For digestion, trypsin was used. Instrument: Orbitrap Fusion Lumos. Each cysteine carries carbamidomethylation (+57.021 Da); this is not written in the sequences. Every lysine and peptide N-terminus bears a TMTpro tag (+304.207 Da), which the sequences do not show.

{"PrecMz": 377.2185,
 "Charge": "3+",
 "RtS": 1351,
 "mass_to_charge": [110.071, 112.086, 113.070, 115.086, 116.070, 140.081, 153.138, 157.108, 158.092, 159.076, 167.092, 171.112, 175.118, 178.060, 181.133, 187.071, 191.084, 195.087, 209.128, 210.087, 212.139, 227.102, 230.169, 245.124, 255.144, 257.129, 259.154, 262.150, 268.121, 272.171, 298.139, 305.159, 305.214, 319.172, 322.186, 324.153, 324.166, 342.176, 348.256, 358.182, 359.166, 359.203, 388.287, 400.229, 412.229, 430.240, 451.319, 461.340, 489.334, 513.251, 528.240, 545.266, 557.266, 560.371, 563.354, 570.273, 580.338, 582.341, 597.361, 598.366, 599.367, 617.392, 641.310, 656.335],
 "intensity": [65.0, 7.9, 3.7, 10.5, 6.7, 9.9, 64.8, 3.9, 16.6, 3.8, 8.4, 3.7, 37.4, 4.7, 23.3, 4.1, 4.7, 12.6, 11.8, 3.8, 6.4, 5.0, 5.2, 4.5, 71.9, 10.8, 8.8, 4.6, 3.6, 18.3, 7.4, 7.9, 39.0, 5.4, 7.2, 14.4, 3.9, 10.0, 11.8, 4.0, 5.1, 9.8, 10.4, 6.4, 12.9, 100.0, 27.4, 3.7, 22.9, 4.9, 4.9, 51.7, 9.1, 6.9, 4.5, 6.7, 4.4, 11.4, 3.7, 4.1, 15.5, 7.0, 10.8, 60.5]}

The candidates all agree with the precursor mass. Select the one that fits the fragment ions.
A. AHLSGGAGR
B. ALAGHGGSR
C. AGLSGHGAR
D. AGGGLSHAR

B, peptide ALAGHGGSR.

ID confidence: 99%
Explained peaks:
imm. H: 110.071
imm. R-NH3: 112.086
y_1-H2O: 157.108
y_1-NH3: 158.092
y_1: 175.118
y_2-NH3: 245.124
y_5²⁺: 257.129
y_2: 262.150
cleaved tag: 305.214
y_3: 319.172
a_1: 348.256
y_4-H2O: 358.182
y_4-NH3: 359.166
a_2: 461.340
b_2: 489.334
y_5: 513.251
b_3: 560.371
y_6: 570.273
b_4: 617.392
y_7: 641.310